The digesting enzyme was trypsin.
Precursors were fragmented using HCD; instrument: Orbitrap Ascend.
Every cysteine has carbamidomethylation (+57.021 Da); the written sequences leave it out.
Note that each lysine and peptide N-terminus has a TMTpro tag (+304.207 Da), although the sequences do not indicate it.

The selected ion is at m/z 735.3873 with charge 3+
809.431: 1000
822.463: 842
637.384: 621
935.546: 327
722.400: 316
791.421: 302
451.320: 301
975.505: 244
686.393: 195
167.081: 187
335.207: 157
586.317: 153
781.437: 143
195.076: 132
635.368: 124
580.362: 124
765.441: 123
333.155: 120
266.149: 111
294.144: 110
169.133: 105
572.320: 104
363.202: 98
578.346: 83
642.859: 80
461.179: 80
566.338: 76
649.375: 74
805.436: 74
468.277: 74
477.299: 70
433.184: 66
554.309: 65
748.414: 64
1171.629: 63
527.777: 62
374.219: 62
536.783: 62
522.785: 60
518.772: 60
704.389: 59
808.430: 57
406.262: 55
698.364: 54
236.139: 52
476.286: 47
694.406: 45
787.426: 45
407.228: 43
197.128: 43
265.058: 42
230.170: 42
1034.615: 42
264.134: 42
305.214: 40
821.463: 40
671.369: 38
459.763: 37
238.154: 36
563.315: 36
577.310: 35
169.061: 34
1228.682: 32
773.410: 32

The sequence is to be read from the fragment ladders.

The precursor ion (m/z 735.3873, charge 3+) has a neutral mass of 2203.140 Da.

The y-ion series, read from the C-terminus, with a start of 19.018 (water plus a proton):
y1 451.320: +432.302 = K(+304.21)
y2 580.362: +129.042 = E
y3 637.384: +57.022 = G
y4 765.441: +128.057 = Q
y5 822.463: +57.022 = G
y6 935.546: +113.083 = L/I
y7 1034.615: +99.069 = V
Going from the last y ion to the whole peptide (MH+): 1169.53 = a gap, not read here

b ladder, starting at 1.007 for a proton, read from the N-terminus:
b1 406.262: +405.255 = T with the terminal +304.21
b2 477.299: +71.037 = A
b3 578.346: +101.047 = T
b4 635.368: +57.022 = G
b5 722.400: +87.032 = S
b6 809.431: +87.031 = S

Between the cleavages of b 809.431 and y 1034.615, by the precursor mass: 361.11 = a gap, not read here

From these steps alone: TATGSS<gap 361.11>VLGQGEK. Read L as L or I.

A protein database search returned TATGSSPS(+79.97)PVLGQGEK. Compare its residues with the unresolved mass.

361.11: PS(+79.97)P, 361.104 by calculation
Its calculated mass is 2203.138 Da, and the precursor gives 2203.140.

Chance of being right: 99%
Assigned peaks: int PV-CO 169.133; int PV 197.128; int PS(+79.97) 265.058; whole tag 305.214; y4-H2O++ 374.219; b1+ 406.262; y1+ 451.320; y6-NH3++ 459.763; int PS(+79.97)PV 461.179; y6++ 468.277; b2+ 477.299; y8++ 566.338; b3+ 578.346; y2+ 580.362; b4+ 635.368; y3+ 637.384; y10-H3PO4++ 649.375; a5+ 694.406; y10++ 698.364; b5-H2O+ 704.389; b5+ 722.400; y4-NH3+ 748.414; y4+ 765.441; a6+ 781.437; b6-H2O+ 791.421; y5-NH3+ 805.436; b6+ 809.431; y5+ 822.463; y6+ 935.546; b8-H3PO4+ 975.505; y7+ 1034.615; b10-H3PO4+ 1171.629